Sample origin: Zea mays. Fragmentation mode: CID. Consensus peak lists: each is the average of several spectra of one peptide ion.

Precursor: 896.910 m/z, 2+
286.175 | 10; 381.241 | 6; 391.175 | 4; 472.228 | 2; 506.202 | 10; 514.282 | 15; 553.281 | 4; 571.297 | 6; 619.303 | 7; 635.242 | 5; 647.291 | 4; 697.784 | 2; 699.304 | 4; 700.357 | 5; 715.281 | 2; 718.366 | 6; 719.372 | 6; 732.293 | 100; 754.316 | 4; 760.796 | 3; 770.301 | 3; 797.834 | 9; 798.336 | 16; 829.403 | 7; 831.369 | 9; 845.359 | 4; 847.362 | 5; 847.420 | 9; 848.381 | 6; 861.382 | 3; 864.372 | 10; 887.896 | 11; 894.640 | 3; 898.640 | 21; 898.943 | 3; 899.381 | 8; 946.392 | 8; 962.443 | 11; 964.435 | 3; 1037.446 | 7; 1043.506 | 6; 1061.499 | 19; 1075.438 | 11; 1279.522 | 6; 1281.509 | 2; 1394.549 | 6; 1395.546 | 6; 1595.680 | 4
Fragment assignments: 391.18 y3, 506.20 y4, 635.24 y5, 732.29 y6, 831.37 y7, 946.39 y8, 1075.44 y9, 1279.52 y11, 1394.55 y12, 697.78 y12 2+, 754.32 y13 2+, 797.83 y14 2+, 847.36 y15 2+, 286.18 b3, 514.28 b5, 571.30 b6, 718.37 b7, 847.42 b8, 962.44 b9, 1061.50 b10, 715.28 y6-NH3, 381.24 b4-H2O, 553.28 b6-H2O, 700.36 b7-H2O, 829.40 b8-H2O, 1043.51 b10-H2O, 887.90 prec-H2O 2+, 798.34 y14 2+ iso1, 1395.55 y12 iso1
Possible identities:
1. VVSIDGFEDVPEN[+0.9840]DEK	99%
Explained intensity: 76% | Cleavages seen: 13 of 15 | Order not shown by the fragments: D14-K16